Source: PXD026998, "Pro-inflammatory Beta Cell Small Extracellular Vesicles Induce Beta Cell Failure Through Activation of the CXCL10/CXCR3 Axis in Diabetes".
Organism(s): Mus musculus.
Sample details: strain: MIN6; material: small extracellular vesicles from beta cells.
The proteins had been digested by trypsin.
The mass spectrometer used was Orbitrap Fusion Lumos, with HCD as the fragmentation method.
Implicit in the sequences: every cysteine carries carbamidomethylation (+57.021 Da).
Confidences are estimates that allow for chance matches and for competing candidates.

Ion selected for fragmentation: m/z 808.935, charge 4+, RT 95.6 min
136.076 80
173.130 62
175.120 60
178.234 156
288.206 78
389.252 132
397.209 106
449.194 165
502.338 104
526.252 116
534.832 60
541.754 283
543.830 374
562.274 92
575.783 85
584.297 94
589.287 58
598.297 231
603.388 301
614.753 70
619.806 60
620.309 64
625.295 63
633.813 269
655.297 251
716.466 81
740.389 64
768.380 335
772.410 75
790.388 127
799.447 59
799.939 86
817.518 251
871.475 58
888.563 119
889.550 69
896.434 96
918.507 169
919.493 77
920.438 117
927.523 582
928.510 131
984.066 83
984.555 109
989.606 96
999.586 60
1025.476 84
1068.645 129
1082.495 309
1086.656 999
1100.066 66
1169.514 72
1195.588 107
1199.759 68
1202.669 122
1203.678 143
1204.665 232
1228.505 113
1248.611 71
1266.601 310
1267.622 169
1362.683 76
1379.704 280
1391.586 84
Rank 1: QLHTTWEEGLALPLGEEELPTATLTLTLR (99%)
Elemental formula: C145H234N36O47
Calculated mass: 3231.7027 Da
Matched intensity: 66%
Backbone bonds with an ion: 17 of 28
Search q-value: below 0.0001
Species: Mus musculus
Precursor neutral mass: 3231.711 Da
Residues the ladder does not order: Q1-E7, P13-E18
Peaks accounted for:
y1 +R 175.12
y2 +L 288.21
y3 +T 389.25
y4 +L 502.34
y5 +T 603.39
y6 +L 716.47
y7 +T 817.52
y8 +A 888.56
y9 +T 989.61
y10 +P 1086.66
y10++ 543.83
y11 +L 1199.76
y17++ 927.52
y18++ +L 984.07
b7 896.43
b8 +E 1025.48
b9 +G 1082.50
b9++ 541.75
b10 +L 1195.59
b10++ 598.30
b11 +A 1266.60
b11++ 633.81
b12 +L 1379.70
y10-H2O 1068.65
y10-H2O++ 534.83
y17-H2O++ 918.51
b10-H2O++ 589.29
b11-H2O 1248.61
b11-NH3++ 625.30
b12-NH3 1362.68
int. PLGE 397.21
int. PLGEE 526.25
int. PLGEEE 655.30